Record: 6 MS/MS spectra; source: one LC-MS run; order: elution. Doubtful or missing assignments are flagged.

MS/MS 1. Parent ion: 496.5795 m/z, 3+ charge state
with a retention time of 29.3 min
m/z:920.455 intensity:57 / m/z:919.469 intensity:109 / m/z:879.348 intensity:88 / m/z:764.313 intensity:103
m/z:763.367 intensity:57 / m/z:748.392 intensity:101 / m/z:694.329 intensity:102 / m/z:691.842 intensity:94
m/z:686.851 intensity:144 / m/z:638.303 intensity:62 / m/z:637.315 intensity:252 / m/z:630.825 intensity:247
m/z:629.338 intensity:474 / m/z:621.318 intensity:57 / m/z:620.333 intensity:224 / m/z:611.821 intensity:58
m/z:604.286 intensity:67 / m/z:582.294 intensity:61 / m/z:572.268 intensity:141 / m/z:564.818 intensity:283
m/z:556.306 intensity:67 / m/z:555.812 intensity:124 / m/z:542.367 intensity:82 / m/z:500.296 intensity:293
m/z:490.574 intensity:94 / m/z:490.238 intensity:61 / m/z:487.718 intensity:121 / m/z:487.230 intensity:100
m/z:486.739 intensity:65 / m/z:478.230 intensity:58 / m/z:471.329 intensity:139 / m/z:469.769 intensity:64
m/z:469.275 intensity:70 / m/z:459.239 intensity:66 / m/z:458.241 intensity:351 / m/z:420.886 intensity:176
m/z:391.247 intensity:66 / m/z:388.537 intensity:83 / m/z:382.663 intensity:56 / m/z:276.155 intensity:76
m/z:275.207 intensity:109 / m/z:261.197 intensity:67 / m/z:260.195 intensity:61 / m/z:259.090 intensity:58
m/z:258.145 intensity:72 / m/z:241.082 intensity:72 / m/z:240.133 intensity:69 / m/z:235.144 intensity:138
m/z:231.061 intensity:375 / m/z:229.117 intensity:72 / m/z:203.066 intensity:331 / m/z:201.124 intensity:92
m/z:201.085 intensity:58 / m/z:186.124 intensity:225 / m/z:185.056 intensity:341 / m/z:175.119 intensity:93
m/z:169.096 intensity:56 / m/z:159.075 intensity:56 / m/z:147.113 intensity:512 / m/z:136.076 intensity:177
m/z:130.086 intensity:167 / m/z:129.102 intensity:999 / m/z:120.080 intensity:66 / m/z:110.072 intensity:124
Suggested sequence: DDEEAEEKAPVKK - near certain
Modified residues: none
Mass error: +1.0 ppm
Precursor neutral mass: 1486.717 Da
Order not fixed by the main ion series: A5-K8, P10-V11
Marked peaks: 129.102 y1-H2O; 147.113 y1; 629.338 y11++; 231.061 b2; 203.066 a2; 500.296 y9++; 564.818 y10++; 620.333 y11-H2O++; 130.086 y1-NH3; 686.851 y12++; 471.329 y4; 555.812 y10-H2O++; 275.207 y2; 490.574 prec-H2O+++; 542.367 y5; 556.306 y10-NH3++; 391.247 y7-H2O++

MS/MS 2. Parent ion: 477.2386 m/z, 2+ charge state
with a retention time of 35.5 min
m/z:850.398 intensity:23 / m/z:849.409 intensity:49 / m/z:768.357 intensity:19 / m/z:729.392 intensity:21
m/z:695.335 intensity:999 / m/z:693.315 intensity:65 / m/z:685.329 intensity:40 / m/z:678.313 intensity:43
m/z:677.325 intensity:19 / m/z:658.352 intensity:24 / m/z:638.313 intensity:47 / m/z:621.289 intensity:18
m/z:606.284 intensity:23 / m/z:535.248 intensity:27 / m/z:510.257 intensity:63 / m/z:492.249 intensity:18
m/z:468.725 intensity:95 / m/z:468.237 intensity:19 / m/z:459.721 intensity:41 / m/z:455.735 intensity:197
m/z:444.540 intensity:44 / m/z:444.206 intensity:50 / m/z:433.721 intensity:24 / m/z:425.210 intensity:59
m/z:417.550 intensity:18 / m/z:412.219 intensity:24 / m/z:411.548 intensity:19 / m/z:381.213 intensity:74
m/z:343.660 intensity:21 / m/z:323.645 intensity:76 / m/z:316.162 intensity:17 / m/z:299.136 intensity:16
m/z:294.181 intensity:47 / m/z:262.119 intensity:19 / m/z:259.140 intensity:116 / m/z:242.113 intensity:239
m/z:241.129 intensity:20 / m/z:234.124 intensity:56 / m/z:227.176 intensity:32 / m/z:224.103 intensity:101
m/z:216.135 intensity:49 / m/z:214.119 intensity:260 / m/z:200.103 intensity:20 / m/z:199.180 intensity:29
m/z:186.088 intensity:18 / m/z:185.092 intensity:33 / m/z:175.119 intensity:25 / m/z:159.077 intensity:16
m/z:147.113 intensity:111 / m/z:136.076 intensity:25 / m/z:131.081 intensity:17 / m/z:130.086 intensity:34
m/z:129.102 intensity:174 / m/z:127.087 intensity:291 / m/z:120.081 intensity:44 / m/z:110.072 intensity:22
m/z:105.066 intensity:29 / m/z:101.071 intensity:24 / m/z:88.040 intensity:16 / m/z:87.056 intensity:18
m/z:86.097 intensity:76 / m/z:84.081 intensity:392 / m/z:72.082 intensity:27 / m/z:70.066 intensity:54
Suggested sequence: (carb)-SKGQESFK - very likely; SK(carb)GQESFK - long shot
Modified residues: carbamylation on the N-terminus
Mass error: +1.3 ppm
Precursor neutral mass: 952.463 Da
Order not fixed by the main ion series: none
Marked peaks for the first candidate: 695.335 y6; 84.081 K-NH3 immonium; 242.113 b2-NH3; 129.102 y1-H2O; 259.140 b2; 147.113 y1; 468.725 prec-NH3++; 381.213 y3; 510.257 y4; 294.181 y2; 638.313 y5; 120.081 F immonium; 678.313 y6-NH3; 130.086 y1-NH3; 412.219 y7++; 101.071 Q immonium; 241.129 b2-H2O; 677.325 y6-H2O; 468.237 prec-H2O++; 186.088 internal-GQ; 492.249 y4-H2O; 621.289 y5-NH3; 316.162 b3; 299.136 b3-NH3

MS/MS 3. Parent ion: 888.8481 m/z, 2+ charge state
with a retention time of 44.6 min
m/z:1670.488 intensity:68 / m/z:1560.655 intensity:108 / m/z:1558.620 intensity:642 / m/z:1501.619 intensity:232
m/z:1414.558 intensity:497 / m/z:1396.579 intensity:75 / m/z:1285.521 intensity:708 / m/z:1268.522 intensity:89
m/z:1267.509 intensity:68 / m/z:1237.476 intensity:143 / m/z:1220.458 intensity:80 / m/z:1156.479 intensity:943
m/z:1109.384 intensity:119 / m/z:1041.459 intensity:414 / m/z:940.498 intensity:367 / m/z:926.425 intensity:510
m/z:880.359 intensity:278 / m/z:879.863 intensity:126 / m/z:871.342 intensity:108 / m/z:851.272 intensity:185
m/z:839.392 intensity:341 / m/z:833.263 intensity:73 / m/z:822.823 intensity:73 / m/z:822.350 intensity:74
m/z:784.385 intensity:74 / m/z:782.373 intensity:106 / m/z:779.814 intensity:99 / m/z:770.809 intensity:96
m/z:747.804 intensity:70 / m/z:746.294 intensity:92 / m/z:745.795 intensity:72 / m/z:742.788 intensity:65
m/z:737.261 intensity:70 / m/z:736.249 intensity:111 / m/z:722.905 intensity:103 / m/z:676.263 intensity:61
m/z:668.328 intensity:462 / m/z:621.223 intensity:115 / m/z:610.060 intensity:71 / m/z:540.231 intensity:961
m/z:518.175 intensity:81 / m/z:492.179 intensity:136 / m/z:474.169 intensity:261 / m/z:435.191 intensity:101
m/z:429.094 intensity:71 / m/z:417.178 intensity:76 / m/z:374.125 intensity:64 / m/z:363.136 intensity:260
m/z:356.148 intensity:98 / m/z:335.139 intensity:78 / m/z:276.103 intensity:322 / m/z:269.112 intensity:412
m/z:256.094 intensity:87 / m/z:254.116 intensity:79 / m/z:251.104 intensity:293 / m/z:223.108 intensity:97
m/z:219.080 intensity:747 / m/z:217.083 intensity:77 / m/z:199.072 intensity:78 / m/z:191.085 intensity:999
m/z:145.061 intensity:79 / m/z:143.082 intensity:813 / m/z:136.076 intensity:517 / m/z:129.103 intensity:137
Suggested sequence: SMGSQ(deam)EDDSGNKPSSYS - near certain
Modified residues: deamidation on Q5
Mass error: +1.4 ppm
Precursor neutral mass: 1775.682 Da
Order not fixed by the main ion series: S1-M2, P13-S14, Y16-S17
Marked peaks: 191.085 a2; 540.231 y5; 1156.479 y11; 219.080 b2; 1285.521 y12; 1558.620 y15; 136.076 Y immonium; 926.425 y9; 1414.558 y13; 668.328 y6; 1041.459 y10; 269.112 y2; 839.392 y8; 276.103 b3; 251.104 y2-H2O; 474.169 b5-H2O; 363.136 b4; 1501.619 y14; 851.272 b8; 1237.476 b12; 492.179 b5; 1109.384 b11; 621.223 b6; 736.249 b7; 782.373 y7; 435.191 internal-PSSY; 779.814 y15++; 356.148 y3; 770.809 y15-H2O++; 746.294 b15-NH3++; 1268.522 y12-H2O isotope; 1220.458 b12-NH3; 145.061 internal-GS; 199.072 internal-SQ(deam)-H2O; 335.139 a4; 217.083 internal-SQ(deam); 822.350 y8-NH3; 833.263 b8-H2O; 745.795 b15-H2O++; 1267.509 y12-H2O; 742.788 y14-NH3++

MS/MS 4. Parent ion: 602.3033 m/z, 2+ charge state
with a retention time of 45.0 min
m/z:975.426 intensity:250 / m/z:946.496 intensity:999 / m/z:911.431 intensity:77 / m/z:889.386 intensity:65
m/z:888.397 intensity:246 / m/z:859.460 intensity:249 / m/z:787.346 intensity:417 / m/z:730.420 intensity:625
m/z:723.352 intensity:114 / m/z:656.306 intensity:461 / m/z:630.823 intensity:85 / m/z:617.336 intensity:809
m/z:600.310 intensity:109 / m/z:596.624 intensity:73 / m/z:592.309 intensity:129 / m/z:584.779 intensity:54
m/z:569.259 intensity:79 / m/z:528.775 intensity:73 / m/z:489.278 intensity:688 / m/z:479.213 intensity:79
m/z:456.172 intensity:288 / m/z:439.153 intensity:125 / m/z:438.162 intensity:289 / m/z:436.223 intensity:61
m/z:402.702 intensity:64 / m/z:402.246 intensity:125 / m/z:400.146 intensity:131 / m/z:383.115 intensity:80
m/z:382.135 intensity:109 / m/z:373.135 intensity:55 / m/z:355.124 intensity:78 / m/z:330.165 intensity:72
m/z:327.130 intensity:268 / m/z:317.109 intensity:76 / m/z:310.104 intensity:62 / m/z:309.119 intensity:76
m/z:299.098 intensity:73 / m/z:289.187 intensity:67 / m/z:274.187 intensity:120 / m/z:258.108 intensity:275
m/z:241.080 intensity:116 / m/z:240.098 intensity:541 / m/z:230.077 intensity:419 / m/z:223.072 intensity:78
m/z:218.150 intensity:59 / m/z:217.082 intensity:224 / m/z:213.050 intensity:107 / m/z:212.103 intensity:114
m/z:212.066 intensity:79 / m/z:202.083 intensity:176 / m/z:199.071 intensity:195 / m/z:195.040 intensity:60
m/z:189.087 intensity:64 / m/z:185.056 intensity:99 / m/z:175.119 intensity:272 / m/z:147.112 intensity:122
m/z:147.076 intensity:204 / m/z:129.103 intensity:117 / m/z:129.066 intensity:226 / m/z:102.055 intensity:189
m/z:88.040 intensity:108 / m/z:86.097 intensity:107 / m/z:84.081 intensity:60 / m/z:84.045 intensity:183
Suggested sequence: Q(deam)QSELQSQVR - very likely; QQ(deam)SELQSQVR - long shot
Modified residues: deamidation on Q1
Mass error: +2.4 ppm
Precursor neutral mass: 1202.592 Da
Order not fixed by the main ion series: Q1-Q2
Marked peaks for the first candidate: 946.496 y8; 617.336 y5; 489.278 y4; 730.420 y6; 240.098 b2-H2O; 456.172 b4-H2O; 258.108 b2; 175.119 y1; 327.130 b3-H2O; 859.460 y7; 217.082 internal-SE; 199.071 internal-SE-H2O; 102.055 a1; 84.045 E-H2O immonium; 402.246 y3; 274.187 y2; 241.080 b2-NH3; 600.310 y5-NH3; 86.097 L/I immonium; 569.259 b5-H2O; 528.775 y9-H2O++; 330.165 internal-SEL; 189.087 internal-SE-CO

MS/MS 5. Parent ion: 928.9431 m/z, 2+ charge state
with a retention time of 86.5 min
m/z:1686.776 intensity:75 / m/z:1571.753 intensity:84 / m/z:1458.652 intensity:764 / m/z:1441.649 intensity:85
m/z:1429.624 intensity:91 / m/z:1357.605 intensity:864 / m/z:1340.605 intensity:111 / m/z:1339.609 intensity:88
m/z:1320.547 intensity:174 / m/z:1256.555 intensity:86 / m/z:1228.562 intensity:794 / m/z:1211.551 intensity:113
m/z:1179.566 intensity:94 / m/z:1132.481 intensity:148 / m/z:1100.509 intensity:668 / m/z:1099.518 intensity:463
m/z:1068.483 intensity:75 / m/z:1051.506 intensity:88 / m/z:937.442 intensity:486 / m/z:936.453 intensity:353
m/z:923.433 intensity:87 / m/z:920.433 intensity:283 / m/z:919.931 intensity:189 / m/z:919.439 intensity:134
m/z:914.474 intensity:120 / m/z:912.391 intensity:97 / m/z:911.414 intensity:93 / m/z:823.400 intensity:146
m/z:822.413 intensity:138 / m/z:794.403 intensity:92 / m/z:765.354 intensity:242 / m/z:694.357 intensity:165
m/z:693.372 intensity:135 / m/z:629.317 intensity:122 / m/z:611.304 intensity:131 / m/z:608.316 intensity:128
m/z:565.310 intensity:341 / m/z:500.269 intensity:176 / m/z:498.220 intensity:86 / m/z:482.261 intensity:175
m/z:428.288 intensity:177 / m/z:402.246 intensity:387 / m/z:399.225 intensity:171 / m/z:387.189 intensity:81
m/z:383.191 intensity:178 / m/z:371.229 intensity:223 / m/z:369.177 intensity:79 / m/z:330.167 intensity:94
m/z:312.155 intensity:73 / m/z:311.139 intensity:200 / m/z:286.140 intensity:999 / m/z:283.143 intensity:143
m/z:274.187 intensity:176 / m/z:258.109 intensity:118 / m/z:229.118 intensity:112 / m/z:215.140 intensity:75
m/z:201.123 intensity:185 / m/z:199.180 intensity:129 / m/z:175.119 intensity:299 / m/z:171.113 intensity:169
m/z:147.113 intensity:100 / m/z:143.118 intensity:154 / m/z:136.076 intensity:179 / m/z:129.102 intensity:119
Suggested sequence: VADLTEQYN(deam)EQYGAVR - toss-up; VADLTEQ(deam)YNEQYGAVR - long shot; VADLTEQYNEQ(deam)YGAVR - long shot
Precursor neutral mass: 1855.872 Da
Marked peaks for the first candidate: 286.140 b3; 1357.605 y11; 1228.562 y10; 1458.652 y12; 1100.509 y9; 937.442 y8; 402.246 y4; 565.310 y5; 175.119 y1; 920.433 b8; 371.229 a4; 919.931 prec-H2O++; 201.123 internal-DL-CO; 136.076 Y immonium; 500.269 b5; 274.187 y2; 482.261 b5-H2O; 399.225 b4; 171.113 b2; 143.118 a2; 822.413 y7; 693.372 y6; 919.439 y8-H2O; 611.304 b6-H2O; 629.317 b6; 258.109 internal-EQ; 1211.551 y10-NH3; 229.118 internal-DL; 1340.605 y11-H2O isotope; 330.167 internal-DLT; 1339.609 y11-H2O; 1571.753 y13; 215.140 internal-LT; 1686.776 y14; 312.155 internal-DLT-H2O

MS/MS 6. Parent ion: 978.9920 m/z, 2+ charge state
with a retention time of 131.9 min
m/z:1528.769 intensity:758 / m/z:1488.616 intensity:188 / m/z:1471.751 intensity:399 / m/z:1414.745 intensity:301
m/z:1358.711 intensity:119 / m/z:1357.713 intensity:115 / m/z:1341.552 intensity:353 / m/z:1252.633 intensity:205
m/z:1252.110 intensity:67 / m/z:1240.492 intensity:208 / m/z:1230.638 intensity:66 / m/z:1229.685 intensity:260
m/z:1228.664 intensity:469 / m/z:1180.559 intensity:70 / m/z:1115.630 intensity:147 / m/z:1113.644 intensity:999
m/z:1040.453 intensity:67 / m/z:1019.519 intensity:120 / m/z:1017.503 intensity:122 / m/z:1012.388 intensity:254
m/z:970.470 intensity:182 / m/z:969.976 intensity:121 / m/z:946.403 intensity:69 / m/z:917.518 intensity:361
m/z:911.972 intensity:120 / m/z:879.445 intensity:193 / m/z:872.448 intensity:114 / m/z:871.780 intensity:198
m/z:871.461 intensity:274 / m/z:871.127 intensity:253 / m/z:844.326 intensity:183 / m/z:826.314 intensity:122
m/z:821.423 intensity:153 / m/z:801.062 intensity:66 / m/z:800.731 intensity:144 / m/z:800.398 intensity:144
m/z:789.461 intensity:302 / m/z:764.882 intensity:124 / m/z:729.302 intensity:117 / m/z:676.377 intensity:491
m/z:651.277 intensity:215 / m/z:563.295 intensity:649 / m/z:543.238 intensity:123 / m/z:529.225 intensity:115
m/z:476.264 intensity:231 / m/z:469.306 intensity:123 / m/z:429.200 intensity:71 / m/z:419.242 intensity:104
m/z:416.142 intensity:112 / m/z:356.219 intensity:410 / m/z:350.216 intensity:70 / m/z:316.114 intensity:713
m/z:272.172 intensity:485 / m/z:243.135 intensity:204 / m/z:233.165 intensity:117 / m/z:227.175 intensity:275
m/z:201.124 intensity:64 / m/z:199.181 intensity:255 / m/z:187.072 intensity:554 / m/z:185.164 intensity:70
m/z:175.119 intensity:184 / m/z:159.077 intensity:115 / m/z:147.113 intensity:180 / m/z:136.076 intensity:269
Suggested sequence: GEELGGGQ(deam)DPVQLLSGFPR - near certain
Modified residues: deamidation on Q8
Mass error: +5.4 ppm
Precursor neutral mass: 1955.969 Da
Order not fixed by the main ion series: G1-E2, P10-V11
Marked peaks: 1113.644 y10; 1528.769 y15; 316.114 b3; 563.295 y5; 187.072 b2; 676.377 y6; 272.172 y2; 1228.664 y11; 1471.751 y14; 917.518 y8; 789.461 y7; 1414.745 y13; 227.175 internal-LL; 199.181 internal-LL-CO; 476.264 y4; 243.135 internal-EL; 175.119 y1; 844.326 b9; 970.470 prec-NH3++; 821.423 y16++; 764.882 y15++; 543.238 b6; 826.314 b9-H2O; 969.976 prec-H2O++; 1358.711 y12 isotope; 729.302 b8; 1357.713 y12; 159.077 a2; 419.242 y3; 429.200 b4; 1040.453 b11; 201.124 internal-LS

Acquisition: In terms of species, the sample is from Homo sapiens. HLA peptides isolated from glioblastoma cell lines with or without decitabine treatment; LC-MS/MS on Q Exactive instruments. Peptide fragmentation: HCD.